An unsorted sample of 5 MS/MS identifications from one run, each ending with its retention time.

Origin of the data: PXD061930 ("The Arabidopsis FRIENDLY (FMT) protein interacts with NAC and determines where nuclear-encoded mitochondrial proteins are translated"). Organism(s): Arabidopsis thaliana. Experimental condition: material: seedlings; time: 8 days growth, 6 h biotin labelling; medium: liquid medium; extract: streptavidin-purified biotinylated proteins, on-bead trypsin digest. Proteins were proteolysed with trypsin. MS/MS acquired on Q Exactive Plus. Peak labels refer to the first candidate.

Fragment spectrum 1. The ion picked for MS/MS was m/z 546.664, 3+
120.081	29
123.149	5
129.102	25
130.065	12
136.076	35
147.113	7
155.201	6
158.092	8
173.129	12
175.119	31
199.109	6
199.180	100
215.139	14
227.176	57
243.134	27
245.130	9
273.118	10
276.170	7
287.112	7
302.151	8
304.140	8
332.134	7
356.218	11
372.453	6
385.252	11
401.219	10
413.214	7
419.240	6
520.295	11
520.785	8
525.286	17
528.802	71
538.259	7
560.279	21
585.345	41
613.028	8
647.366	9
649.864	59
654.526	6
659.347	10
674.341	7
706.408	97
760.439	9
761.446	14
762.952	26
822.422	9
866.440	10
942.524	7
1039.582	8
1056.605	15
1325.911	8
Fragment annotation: y1-NH3 at 158.092, y1 at 175.119, int. PT at 199.109, a2 at 199.180, int. LE-CO at 215.139, b2 at 227.176, int. LE at 243.134, int. LLE at 356.218, y3 at 385.252, y9-NH3 2+ at 520.295, y9 2+ at 528.802, y10 2+ at 585.345, y11 2+ at 649.864, y12 2+ at 706.408, y13 2+ at 762.952, y8-NH3 at 942.524, y9-NH3 at 1039.582, y9 at 1056.605
Sequence: ILLELPTSMVRPLR (very high, 99%)
RT (min): 124.0

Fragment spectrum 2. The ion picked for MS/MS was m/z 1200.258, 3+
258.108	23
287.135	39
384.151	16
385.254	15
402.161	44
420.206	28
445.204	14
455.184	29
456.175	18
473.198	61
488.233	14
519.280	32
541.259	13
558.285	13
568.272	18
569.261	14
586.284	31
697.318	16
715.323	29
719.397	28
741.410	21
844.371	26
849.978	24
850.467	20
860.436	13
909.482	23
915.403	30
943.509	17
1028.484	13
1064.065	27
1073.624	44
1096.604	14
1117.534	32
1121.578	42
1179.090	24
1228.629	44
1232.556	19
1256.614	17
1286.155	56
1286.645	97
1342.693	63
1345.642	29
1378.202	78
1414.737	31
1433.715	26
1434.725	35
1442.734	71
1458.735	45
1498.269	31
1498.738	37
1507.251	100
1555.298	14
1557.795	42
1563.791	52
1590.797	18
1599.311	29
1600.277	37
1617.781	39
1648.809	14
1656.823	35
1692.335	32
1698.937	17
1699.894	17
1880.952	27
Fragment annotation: int. ADA at 258.108, b3 at 287.135, b4-H2O at 384.151, b4 at 402.161, y4 at 420.206, a5 at 445.204, b5-H2O at 455.184, b5-NH3 at 456.175, b5 at 473.198, y5 at 519.280, a6 at 558.285, b6-H2O at 568.272, b6-NH3 at 569.261, b6 at 586.284, b7-H2O at 697.318, b7 at 715.323, y7 at 719.397, b8 at 844.371, y15 2+ at 849.978, b9 at 915.403, y9-NH3 at 943.509, b10 at 1028.484, y19 2+ at 1064.065, y10 at 1073.624, y20 2+ at 1121.578, y21 2+ at 1179.090, y22 2+ at 1228.629, y23 2+ at 1286.155, y24 2+ at 1342.693, y25 2+ at 1378.202, y13 at 1414.737, y26-H2O 2+ at 1433.715, y26 2+ at 1442.734, y27-H2O 2+ at 1498.269, y27-NH3 2+ at 1498.738, y27 2+ at 1507.251, y28-NH3 2+ at 1555.298, y28 2+ at 1563.791, y29-NH3 2+ at 1590.797, y29 2+ at 1599.311, y30 2+ at 1656.823, y31 2+ at 1692.335, y15 at 1698.937
Sequence: SQADALEEALDVDDLEADRKPEDLQLSIVSGEK (very high, 99%)
RT (min): 132.3

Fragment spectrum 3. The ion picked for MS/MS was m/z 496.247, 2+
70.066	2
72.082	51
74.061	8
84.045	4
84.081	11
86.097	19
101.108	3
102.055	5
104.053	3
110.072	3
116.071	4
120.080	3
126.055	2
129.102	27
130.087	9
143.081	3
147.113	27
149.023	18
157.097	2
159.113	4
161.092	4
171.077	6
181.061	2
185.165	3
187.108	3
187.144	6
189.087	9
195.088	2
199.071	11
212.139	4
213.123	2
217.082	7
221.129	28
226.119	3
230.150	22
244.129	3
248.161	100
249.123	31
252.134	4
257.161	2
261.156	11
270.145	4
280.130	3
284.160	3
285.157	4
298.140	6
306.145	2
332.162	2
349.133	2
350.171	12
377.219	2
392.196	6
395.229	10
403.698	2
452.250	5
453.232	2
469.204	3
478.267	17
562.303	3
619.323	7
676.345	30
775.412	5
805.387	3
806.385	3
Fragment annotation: immonium V at 72.082, immonium E-H2O at 84.045, immonium K-NH3 at 84.081, immonium L/I at 86.097, immonium K at 101.108, a1 at 102.055, immonium M at 104.053, y1-H2O at 129.102, y1-NH3 at 130.087, y1 at 147.113, a2 at 189.087, b2-H2O at 199.071, b2 at 217.082, y2-NH3 at 244.129, y2 at 261.156, int. GGGL at 285.157, b3-H2O at 298.140, y3 at 392.196, b6-H2O at 469.204, y5 at 562.303, y6 at 619.323, y7 at 676.345, y8 at 775.412
Sequence: ESVGGGLMNK (very high, 99%)
RT (min): 51.1

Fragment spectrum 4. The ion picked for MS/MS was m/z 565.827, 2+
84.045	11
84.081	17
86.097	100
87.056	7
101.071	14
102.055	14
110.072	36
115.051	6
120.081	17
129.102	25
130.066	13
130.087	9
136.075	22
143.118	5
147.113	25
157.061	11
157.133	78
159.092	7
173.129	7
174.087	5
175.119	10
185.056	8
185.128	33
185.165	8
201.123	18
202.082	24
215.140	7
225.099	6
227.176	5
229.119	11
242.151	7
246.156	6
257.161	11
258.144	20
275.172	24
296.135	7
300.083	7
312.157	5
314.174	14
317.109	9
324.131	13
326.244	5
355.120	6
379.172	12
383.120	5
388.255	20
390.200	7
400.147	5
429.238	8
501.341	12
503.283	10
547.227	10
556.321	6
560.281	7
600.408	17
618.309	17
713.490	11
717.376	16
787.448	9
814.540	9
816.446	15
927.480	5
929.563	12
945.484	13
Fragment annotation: immonium Q-NH3 at 84.045, immonium K-NH3 at 84.081, immonium L/I at 86.097, immonium N at 87.056, immonium Q at 101.071, y1-H2O at 129.102, y1-NH3 at 130.087, y1 at 147.113, a2 at 174.087, b2-NH3 at 185.056, b2 at 202.082, y2-H2O at 257.161, y2-NH3 at 258.144, y2 at 275.172, b3-NH3 at 300.083, b3 at 317.109, int. LVI at 326.244, y3 at 388.255, b4-H2O at 400.147, y4 at 501.341, y5 at 600.408, y6 at 713.490, y7 at 814.540, y8 at 929.563
Sequence: SNDTLVILQK (high, 90%)
Probably mixed in: AIEVVDLDQK, charge 2, m/z 565.31; its peaks: b2 at 185.128, y3 at 390.200, y4 at 503.283, y5 at 618.309, y6 at 717.376, y7 at 816.446, y8 at 945.484
RT (min): 80.1

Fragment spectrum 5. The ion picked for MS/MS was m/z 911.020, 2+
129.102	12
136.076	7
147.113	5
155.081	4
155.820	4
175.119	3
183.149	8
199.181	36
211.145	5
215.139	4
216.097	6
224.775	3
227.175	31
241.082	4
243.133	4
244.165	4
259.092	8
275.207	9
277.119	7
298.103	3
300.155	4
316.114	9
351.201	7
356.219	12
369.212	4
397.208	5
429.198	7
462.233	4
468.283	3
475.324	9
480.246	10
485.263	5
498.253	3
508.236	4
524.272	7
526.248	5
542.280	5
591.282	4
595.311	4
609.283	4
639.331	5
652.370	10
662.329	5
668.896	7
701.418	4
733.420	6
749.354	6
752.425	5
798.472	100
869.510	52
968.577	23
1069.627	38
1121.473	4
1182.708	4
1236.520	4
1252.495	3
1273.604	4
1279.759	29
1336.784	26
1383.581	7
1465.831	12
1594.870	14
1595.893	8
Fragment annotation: y1-H2O at 129.102, y1 at 147.113, int. GP at 155.081, int. PI-CO at 183.149, a2 at 199.181, int. PI at 211.145, int. IT at 215.139, b2 at 227.175, int. EE-H2O at 241.082, int. IE at 243.133, int. EE at 259.092, y2 at 275.207, int. EEG-H2O at 298.103, int. EEG at 316.114, b3 at 356.219, int. GPIT at 369.212, int. EGPI at 397.208, int. IEEG at 429.198, y4 at 475.324, b4 at 485.263, b5-H2O at 524.272, b5 at 542.280, b6 at 639.331, int. PPETVK at 652.370, y13 2+ at 668.896, y6 at 701.418, y14 2+ at 733.420, b7 at 752.425, y7 at 798.472, y8 at 869.510, y9 at 968.577, y10 at 1069.627, y11 at 1182.708, y12 at 1279.759, y13 at 1336.784, y14 at 1465.831, y15 at 1594.870
Sequence: IIEEGPITVAPPETVKK (very high, 99%)
RT (min): 83.2